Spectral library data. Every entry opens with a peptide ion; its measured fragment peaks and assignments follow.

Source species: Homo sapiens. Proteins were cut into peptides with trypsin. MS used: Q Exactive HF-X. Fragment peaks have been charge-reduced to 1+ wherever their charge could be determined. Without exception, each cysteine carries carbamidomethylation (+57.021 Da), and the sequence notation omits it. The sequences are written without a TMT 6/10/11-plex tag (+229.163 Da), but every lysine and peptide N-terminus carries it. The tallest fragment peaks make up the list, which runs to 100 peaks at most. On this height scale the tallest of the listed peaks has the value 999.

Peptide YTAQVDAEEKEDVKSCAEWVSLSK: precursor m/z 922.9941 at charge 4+
3687.9521;999
3669.9573;72
3643.9390;13
3531.8430;376
3513.8264;78
3458.8018;39
3380.7241;10
3295.7339;36
3207.6582;12
3194.6897;17
3112.5771;29
3094.5693;27
3025.5486;69
2997.5547;14
2926.4775;102
2898.4834;77
2882.4741;11
2869.4158;12
2782.5005;114 "y18"
2770.3491;13
2744.3564;10
2740.3955;205
2712.4019;49
2627.3799;11
2625.3679;22
2612.3564;29 "b17"
2584.2673;27
2581.4177;22
2540.3208;27
2512.3232;18
2453.3789;29 "y15"
2380.2864;14
2294.2563;27 "b14"
2096.1167;12 "y14"
2091.3044;10
1974.0782;21
1967.0813;15 "y13"
1946.0844;30
1936.9961;11 "b13"
1852.0460;78 "y12"
1837.9257;99 "b12"
1833.9277;10
1806.9482;10
1752.9797;24 "y11"
1722.9031;26 "b11"
1689.8451;23
1687.3550;14
1686.8311;31
1668.0692;13
1593.8582;16 "b10"
1395.7162;16 "y10"
1394.7986;10
1236.5942;14 "b9"
1200.6060;20
1185.6233;12
1148.6420;14
1107.5565;18 "b8"
1086.5608;26
1077.6195;15 "y7"
1020.5212;18
978.5135;12 "b7"
948.5750;49 "y6"
914.0215;10
907.4756;103 "b6"
825.4617;15
792.4505;21 "b5"
762.4949;76 "y5"
758.3929;19
712.3772;11
693.3799;42 "b4"
663.4261;174 "y4"
660.3325;11
644.3463;33
576.3937;44 "y3"
565.3201;29 "b3"
494.2832;35 "b2"
463.3094;97 "y2"
459.2402;12
393.2346;61 "b1"
376.2770;77 "y1"
365.2399;28 "a1"
287.1967;15
248.1816;16
230.1711;325 "tag ion"
188.1603;18
186.1536;13
176.1602;22
175.1569;16
175.1195;31
173.1502;26
167.0933;22
159.0922;15 "W immonium"
158.1366;14
158.1302;10
156.1237;15
155.1265;14
136.0761;23 "Y immonium"
120.0811;13
110.0716;42
Match confidence: 99%

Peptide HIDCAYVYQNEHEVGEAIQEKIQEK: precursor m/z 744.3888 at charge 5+
2973.7383;910
2729.4595;29 "y19"
2630.3909;71 "y18"
2449.3091;44 "y17-H2O"
2339.2686;39 "y16"
2096.1838;86 "y14"
1959.1206;94 "y13"
1941.1113;28 "y13-H2O"
1888.8540;32 "b13"
1830.0802;135 "y12"
1792.9954;35
1731.0107;180 "y11"
1728.8632;24
1693.9283;25
1673.9924;23 "y10"
1544.9457;59 "y9"
1473.9088;46 "y8"
1423.8312;20
1360.8243;136 "y7"
1343.7983;46 "y7-NH3"
1332.7531;60
1330.7465;79
1232.7644;76 "y6"
1200.6768;148
1145.6255;77
1103.7222;76 "y5"
1088.5480;28 "b7"
1069.4948;23
1041.4976;35
989.4746;94 "b6"
961.4785;62 "a6"
900.3883;24
890.5407;143
889.5390;29
883.4924;21
862.5451;30
855.5529;22
845.3997;25
826.4102;321 "b5"
801.3195;32
798.4147;60 "a5"
777.4556;110
776.4527;33
755.3728;331 "b4"
746.4626;39 "y4"
735.9274;21
735.4009;216
727.3777;166 "a4"
701.4419;29
672.2759;20
664.3634;257
663.4120;22
643.4374;21
633.3788;65 "y3"
615.3701;28 "y3-H2O"
612.3683;32
606.3909;42
605.3885;24
602.3724;56
595.3404;410 "b3"
581.3140;30
510.1952;21 "internal-NEHE"
506.3194;119
505.3198;52 "y2"
489.2882;28
487.3091;20 "y2-H2O"
480.3145;50 "b2"
457.3000;24
376.2767;137 "y1"
367.2299;201 "b1"
343.2553;159
339.2353;25 "a1"
315.2605;96
310.1409;49
292.1304;54
288.2042;999
267.1099;63
263.1400;38
258.1093;23 "internal-GEA"
253.1303;87
248.1815;53
235.1448;72
235.1197;48
230.1710;468 "tag ion"
207.1134;23
187.1082;27
183.1498;27
181.0977;26
176.1602;26
175.1195;143
173.1501;37
169.0977;20
156.0772;36
136.0761;508 "Y immonium"
133.0433;78 "C(cam) immonium"
120.0811;62
119.0494;26
110.0715;256 "H immonium"
102.0552;33 "E immonium"
101.0711;44 "Q immonium"
Match confidence: 99%